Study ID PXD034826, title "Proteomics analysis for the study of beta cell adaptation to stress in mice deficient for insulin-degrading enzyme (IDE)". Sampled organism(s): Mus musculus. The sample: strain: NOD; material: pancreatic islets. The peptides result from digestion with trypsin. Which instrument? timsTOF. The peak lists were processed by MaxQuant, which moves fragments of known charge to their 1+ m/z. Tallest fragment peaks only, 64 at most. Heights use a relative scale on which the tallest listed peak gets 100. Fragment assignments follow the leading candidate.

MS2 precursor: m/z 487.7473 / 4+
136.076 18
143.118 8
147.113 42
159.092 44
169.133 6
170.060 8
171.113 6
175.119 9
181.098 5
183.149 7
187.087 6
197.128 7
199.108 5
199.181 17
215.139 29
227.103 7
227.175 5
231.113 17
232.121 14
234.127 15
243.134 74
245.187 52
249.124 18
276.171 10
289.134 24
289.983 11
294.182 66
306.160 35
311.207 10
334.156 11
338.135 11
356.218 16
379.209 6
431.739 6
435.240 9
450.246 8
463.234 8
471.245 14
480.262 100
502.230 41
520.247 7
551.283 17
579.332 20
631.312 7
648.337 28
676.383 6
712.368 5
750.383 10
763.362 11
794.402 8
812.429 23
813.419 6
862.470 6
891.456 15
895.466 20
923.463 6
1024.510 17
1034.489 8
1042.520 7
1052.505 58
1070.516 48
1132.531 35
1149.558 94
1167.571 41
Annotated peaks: 147.113 y1+, 159.092 imm W, 232.121 y3-NH3++, 249.124 a2+, 276.171 y2-H2O+, 294.182 y2+, 463.234 y3-NH3+, 480.262 y3+, 502.230 b4-H2O+, 579.332 y4+, 676.383 y5+, 712.368 b6-H2O+
Proposed peptide: EFKDPLM[Carbamidomethyl]QEPPVWFK
Confidence: 15%
Competing matches: EFKDPLMQE[Carbamidomethyl]PPVWFK - 15%
Too few site-determining ions to place the modification firmly.
Observed mass: 1946.960 Da